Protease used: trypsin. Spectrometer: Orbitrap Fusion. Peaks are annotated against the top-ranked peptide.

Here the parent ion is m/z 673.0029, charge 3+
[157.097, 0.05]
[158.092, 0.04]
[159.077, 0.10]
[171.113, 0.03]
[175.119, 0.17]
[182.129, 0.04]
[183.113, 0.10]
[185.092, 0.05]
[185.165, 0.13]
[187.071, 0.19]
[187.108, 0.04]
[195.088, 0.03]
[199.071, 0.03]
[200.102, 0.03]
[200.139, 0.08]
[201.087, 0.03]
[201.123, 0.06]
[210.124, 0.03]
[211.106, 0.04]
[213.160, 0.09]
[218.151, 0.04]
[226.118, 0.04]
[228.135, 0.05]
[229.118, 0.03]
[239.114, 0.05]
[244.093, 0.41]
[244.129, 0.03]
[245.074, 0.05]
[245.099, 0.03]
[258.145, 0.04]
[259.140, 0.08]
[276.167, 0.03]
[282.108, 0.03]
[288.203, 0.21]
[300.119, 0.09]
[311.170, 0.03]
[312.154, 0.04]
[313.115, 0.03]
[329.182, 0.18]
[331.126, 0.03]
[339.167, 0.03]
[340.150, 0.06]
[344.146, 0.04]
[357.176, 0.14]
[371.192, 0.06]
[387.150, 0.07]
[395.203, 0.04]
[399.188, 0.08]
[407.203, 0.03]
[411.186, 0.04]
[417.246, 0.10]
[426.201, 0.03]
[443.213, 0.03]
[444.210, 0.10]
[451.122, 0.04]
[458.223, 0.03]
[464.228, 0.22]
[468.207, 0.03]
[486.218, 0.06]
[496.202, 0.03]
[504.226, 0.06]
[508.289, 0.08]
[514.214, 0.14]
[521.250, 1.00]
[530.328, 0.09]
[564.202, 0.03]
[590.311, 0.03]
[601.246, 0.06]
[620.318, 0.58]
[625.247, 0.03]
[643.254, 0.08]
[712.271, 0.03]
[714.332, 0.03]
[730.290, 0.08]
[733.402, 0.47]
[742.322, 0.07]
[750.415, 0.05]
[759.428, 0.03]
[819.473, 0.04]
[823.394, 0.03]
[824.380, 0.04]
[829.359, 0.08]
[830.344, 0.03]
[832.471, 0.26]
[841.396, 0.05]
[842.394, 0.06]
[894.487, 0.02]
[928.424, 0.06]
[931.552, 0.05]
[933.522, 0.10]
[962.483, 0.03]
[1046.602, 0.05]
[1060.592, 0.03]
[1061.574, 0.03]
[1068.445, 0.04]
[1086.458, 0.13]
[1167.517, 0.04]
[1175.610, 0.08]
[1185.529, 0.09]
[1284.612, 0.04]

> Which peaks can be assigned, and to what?
175.119 → y1
276.167 → y2
407.203 → y3
464.228 → y4
521.250 → y5
620.318 → y6
733.402 → y7
832.471 → y8
1060.592 → y10
1175.610 → y11
187.071 → b2
244.093 → b3
357.176 → b4
444.210 → b5
842.394 → b9
1086.458 → b11
1185.529 → b12
158.092 → y1-NH3
259.140 → y2-NH3
504.226 → y5-NH3
339.167 → b4-H2O
426.201 → b5-H2O
824.380 → b9-H2O
1068.445 → b11-H2O
1167.517 → b12-H2O
159.077 → a2
329.182 → a4
157.097 → internal VG
171.113 → internal GI
183.113 → internal IS-H2O
185.092 → internal SP
185.165 → internal VL-CO
201.123 → internal IS
211.106 → internal EV-H2O
213.160 → internal VL
229.118 → internal EV
258.145 → internal GIS
282.108 → internal PSD-H2O
300.119 → internal PSD
344.146 → internal VDE
387.150 → internal SPSD
399.188 → internal PSDV
443.213 → internal VDEV
514.214 → internal PSDVD
643.254 → internal PSDVDE

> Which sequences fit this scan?
DAGISPSDVDEVVLVGGMTR
Confidence: secure

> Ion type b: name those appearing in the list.
b2, b3, b4, b5, b9, b11 and b12.